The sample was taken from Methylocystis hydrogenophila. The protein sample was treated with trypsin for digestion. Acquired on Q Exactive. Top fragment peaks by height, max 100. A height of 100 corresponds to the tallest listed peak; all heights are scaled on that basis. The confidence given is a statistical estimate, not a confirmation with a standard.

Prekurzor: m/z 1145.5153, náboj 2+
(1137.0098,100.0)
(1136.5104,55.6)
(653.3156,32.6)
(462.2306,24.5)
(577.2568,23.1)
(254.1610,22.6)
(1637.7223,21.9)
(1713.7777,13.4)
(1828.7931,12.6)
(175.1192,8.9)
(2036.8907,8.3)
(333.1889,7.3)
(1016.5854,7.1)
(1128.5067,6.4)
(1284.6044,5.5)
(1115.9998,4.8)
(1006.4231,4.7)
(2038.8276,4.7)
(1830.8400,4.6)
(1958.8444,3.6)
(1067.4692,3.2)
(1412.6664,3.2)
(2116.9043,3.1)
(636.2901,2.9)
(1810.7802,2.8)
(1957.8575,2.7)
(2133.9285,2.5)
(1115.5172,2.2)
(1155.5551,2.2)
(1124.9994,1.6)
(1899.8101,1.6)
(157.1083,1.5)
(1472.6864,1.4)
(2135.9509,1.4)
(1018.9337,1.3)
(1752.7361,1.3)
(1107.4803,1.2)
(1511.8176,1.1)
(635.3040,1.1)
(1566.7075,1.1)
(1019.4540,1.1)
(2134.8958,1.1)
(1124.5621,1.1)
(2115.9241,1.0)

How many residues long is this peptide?
It contains 19 residues.

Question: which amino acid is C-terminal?
Residue: arginine (R).

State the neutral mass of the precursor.
Taking the proton mass 1.00728 off the m/z and then multiplying by 2 gives 2289.016 Da.

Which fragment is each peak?
ion	m/z
y1 +R	175.1192
y3 +SA	333.1889
y4 +E	462.2306
y5 +D	577.2568
y8 +QWD	1006.4231
y14	1637.7223
y15 +D	1752.7361
y16 +F	1899.8101
y17 +H	2036.8907
y17^2	1018.9337
y18 +P	2133.9285
y18^2	1067.4692
b2 +RP	254.1610
b5 +HFD	653.3156
b10	1155.5551
b11 +E	1284.6044
b12 +Q	1412.6664
b14 +WD	1713.7777
b15 +D	1828.7931
b16 +E	1957.8575
b18 +SA	2115.9241
y1-18	157.1083
y18-17	2116.9043
b5-18	635.3040
b5-17	636.2901
b15-18	1810.7802
parent-18^2	1136.5104
parent-17^2	1137.0098
b16+i	1958.8444

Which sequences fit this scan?
#1 RPHFDAGQFVEQWDDESAR	0.99